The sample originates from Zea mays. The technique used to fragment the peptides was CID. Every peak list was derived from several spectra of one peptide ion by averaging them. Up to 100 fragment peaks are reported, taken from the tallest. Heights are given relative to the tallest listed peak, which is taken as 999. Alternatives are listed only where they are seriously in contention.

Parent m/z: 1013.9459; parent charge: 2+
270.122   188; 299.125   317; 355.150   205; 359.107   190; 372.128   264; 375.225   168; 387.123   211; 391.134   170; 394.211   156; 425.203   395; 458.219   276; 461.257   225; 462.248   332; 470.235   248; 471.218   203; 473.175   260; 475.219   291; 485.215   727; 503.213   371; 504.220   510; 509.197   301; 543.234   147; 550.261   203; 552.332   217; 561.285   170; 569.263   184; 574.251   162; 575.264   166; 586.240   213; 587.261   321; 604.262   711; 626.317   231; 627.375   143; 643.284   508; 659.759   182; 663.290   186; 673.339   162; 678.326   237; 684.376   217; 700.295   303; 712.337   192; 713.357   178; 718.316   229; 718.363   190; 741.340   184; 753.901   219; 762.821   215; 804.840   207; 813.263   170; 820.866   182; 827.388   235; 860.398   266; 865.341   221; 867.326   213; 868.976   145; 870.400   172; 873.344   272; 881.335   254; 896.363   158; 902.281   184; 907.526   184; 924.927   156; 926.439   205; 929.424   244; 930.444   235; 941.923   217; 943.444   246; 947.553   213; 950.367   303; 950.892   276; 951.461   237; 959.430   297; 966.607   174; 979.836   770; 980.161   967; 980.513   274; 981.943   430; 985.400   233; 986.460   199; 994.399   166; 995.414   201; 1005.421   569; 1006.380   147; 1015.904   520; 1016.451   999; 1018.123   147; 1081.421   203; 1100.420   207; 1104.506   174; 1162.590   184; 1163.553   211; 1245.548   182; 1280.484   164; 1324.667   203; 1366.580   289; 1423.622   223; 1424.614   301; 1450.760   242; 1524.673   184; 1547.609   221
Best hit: GAC(cam)TITGGM(ox)FSTDSYSTVR - 0.99
Mods: carbamidomethylation on C3 and oxidation on M9
Chemical formula: C83H131N23O32S2
Theoretical neutral mass: 2025.8772 Da
Source protein: NAD(P)H-quinone oxidoreductase subunit K, chloroplastic (ndhK, P06670)
Protein's organism: Zea mays
Ions assigned: 372.128 b4-H2O, 375.225 y3, 391.134 int(STDS), 462.248 y4, 475.219 a5, 485.215 b5-H2O, 503.213 b5, 586.240 b6-H2O, 604.262 b6, 643.284 b7-H2O, 700.295 b8-H2O, 712.337 y6, 718.316 b8, 762.821 y14(2+), 827.388 y7, 865.341 b9, 981.943 parent-CH4SO(2+), 985.400 y18(2+), 994.399 b10-H2O, 995.414 b10-H2O M+1, 1005.421 parent-NH3(2+), 1081.421 b11-H2O, 1245.548 y11-CH4SO, 1366.580 y12, 1423.622 y13, 1424.614 y13 M+1, 1524.673 y14, 1547.609 b15-H2O